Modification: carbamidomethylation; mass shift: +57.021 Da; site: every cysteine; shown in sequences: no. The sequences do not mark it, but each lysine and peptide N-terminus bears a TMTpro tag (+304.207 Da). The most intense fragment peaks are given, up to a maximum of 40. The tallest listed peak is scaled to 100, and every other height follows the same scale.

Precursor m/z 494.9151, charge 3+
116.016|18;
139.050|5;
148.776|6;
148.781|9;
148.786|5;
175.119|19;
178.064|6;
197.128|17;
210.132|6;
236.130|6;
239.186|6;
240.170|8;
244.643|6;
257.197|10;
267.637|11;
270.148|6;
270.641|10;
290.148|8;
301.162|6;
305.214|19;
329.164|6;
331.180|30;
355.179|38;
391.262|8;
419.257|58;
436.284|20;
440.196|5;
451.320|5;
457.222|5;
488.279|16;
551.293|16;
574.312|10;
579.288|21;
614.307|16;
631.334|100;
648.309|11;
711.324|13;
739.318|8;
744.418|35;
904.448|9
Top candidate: NCCLLEIQE
Assignment confidence: likely, 80%
Measured neutral mass: 1481.723 Da
Ion assignments: y5 631.334; y6 744.418; y7 904.448; b1 419.257; b2 579.288; b3 739.318; y5-17 614.307; a1 391.262; a2 551.293; a3 711.324; cleaved tag 305.214

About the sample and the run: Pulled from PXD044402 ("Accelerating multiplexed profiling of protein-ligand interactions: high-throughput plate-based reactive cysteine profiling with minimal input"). Organism: Homo sapiens. Sample details: strain: HEK293T; material: cell lysate; extract: DBIA-labelled cysteine peptides, streptavidin enrichment. Proteolysis: trypsin. MS2 spectra: HCD, acquired on Orbitrap Eclipse.